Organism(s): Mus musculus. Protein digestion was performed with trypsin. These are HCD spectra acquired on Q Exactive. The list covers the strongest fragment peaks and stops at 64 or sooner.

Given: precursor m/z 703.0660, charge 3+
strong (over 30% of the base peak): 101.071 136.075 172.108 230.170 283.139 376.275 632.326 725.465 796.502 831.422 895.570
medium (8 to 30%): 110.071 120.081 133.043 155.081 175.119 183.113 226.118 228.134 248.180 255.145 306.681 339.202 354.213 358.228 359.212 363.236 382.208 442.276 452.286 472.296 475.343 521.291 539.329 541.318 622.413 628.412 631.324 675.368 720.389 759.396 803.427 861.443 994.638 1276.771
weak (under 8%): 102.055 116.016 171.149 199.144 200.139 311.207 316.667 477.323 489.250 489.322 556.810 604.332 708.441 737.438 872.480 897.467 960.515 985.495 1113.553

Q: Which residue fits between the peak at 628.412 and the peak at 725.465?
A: That is a gap of 97.053, so it matches proline (P) (residue mass 97.053).

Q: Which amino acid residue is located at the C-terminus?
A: It is arginine (R).

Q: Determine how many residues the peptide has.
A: 18 residues in total.

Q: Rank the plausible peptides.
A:
1. [+229.1629]-ELC[+57.0215]AQPGQVVAPGALLVR 99%

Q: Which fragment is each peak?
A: 101.071 is imm Q; 102.055 is imm E; 133.043 is imm C(cam); 175.119 is y1+; 226.118 is internal APG; 230.170 is cleaved tag; 283.139 is internal QPG; 339.202 is internal PGAL; 359.212 is b1+; 363.236 is y7++; 382.208 is internal PGQV; 452.286 is internal PGALL; 472.296 is b2+; 604.332 is a3+; 628.412 is y6+; 632.326 is b3+; 708.441 is y7-NH3+; 725.465 is y7+; 796.502 is y8+; 803.427 is a5+; 831.422 is b5+; 895.570 is y9+; 985.495 is b7+; 994.638 is y10+; 1113.553 is b8+; 1276.771 is y13+